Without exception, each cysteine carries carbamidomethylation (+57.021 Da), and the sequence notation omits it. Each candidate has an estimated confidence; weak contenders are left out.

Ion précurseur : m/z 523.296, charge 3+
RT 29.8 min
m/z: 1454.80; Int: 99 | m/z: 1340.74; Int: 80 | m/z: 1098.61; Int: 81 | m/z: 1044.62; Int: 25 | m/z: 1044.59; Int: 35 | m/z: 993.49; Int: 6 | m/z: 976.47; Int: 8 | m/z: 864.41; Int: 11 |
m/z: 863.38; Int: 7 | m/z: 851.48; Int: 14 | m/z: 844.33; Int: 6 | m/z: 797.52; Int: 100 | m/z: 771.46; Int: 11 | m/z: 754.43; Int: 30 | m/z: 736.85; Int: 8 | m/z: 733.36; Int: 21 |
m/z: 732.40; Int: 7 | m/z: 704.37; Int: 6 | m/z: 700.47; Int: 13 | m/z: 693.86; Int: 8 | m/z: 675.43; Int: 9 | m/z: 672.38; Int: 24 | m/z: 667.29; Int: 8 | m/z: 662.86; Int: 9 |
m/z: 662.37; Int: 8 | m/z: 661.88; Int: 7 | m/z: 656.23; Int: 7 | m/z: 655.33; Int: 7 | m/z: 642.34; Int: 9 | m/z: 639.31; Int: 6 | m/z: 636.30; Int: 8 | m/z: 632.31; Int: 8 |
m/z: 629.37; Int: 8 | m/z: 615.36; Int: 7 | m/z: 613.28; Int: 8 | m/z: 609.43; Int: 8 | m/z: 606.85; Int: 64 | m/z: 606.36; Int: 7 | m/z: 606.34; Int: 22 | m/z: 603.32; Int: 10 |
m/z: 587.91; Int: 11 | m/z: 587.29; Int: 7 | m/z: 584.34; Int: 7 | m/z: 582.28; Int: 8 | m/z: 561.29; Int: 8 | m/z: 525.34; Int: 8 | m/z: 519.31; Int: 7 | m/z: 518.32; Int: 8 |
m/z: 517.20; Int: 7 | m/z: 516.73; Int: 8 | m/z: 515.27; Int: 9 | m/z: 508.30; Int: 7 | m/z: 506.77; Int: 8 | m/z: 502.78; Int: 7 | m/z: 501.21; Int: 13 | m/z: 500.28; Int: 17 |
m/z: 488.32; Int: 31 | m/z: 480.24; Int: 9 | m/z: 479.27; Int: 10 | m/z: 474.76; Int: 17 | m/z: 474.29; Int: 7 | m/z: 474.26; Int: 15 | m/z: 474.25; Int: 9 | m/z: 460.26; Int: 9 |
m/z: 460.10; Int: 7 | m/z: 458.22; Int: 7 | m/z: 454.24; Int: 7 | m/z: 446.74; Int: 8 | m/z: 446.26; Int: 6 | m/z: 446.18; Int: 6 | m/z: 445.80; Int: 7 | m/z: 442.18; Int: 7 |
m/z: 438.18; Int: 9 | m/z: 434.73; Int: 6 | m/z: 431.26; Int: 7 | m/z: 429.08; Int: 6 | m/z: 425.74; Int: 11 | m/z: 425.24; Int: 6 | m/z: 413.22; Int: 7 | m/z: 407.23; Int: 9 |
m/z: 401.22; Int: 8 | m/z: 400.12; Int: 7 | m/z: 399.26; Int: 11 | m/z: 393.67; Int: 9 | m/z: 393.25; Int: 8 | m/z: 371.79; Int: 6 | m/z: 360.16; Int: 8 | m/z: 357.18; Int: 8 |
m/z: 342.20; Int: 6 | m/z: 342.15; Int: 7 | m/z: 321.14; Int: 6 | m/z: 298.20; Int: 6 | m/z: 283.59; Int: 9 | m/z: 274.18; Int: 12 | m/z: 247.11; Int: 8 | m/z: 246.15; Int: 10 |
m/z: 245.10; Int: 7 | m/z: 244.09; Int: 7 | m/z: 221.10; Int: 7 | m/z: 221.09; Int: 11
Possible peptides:
1. INEIVNNPRPFVR, probability 0.99
PTMs: none; Explained intensity: 28%; Cleavages seen: 8 of 12; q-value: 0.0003; Source protein: Single domain receiver protein CleB (cleB, A0A0H3C7W7); Species: Caulobacter vibrioides; Measured neutral mass: 1566.866 Da
Ions assigned: 274.18: y2+, 342.20: internal EIV, 357.18: b3+, 500.28: y8++, 518.32: y4+, 606.36: y10++, 661.88: y11-H2O++, 662.37: y11-NH3++, 754.43: y6-NH3+, 771.46: y6+, 1098.61: y9+, 1340.74: y11+, 1454.80: y12+

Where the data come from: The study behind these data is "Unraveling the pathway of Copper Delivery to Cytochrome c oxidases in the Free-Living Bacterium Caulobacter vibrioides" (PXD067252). Source organism: Caulobacter vibrioides NA1000. Sample conditions: strain: NA1000; material: whole cells. The peptides come from proteins digested with trypsin. Spectra from timsTOF Pro.